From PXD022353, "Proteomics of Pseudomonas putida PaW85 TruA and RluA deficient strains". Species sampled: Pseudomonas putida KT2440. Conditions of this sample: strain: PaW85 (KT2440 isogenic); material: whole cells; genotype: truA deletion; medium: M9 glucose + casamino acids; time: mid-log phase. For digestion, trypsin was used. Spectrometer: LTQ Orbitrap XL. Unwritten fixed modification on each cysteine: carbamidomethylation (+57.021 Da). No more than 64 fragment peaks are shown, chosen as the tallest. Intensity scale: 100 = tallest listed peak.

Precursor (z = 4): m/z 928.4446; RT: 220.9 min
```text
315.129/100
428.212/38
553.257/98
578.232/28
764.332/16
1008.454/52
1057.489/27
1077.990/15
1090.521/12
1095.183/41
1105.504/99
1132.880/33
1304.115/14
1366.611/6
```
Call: DAQLLDTLEGEKKDPFMLHYNFPPFSVGECGR (confidence 90%)
Molecular formula: C166H248N42O51S2
Theoretical neutral mass: 3709.7545 Da
Precursor mass error: -1.4 ppm
Bond coverage: 9 of 31
Species: Pseudomonas putida
Measured neutral mass: 3709.749 Da
Fragment matches: 315.129: b_3; 428.212: b_4; 553.257: y_10^2; 578.232: y_5; 764.332: y_7; 1008.454: y_9; 1057.489: y_27^3; 1077.990: y_18^2; 1095.183: y_28^3; 1105.504: y_10; 1132.880: y_29^3; 1366.611: y_12